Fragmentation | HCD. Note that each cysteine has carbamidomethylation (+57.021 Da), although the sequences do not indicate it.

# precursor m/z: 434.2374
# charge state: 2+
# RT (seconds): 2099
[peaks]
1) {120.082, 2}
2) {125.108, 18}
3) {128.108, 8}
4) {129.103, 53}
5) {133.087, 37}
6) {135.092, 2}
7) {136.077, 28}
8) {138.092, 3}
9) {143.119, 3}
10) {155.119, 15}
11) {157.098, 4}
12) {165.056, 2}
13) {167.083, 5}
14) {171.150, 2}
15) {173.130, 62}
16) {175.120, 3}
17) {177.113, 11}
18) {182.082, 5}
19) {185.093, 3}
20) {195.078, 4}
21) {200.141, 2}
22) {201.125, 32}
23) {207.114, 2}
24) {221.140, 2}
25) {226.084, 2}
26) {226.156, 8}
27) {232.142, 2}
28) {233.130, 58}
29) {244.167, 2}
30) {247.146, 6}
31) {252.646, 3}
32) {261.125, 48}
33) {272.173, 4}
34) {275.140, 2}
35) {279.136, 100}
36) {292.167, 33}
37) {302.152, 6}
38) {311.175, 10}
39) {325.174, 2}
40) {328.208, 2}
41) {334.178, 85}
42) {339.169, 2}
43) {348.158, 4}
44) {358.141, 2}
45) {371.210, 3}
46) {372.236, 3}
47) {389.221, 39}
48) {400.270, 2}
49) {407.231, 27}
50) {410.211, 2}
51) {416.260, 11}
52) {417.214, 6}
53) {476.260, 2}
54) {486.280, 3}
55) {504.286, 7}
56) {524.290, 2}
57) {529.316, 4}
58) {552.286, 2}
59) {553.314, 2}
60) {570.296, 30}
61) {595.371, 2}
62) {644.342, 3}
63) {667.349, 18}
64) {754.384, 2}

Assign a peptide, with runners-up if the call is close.
1. LSPYKPY	0.99

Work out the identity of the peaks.
182.082 is y1 +Y | 279.136 is y2 +P | 407.231 is y3 +K | 570.296 is y4 +Y | 667.349 is y5 +P | 334.178 is y5++ | 754.384 is y6 +S | 201.125 is b2 +LS | 261.125 is y2-H2O | 389.221 is y3-H2O | 552.286 is y4-H2O | 173.130 is a2 | 157.098 is internal SP-CO | 167.083 is internal SP-H2O | 185.093 is internal SP | 226.156 is internal KP | 292.167 is internal YK | 348.158 is internal SPY | 136.077 is immonium Y

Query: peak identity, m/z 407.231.
Ion y3 is the peak at m/z 407.231: the last 3 residues (KPY), charge 1+.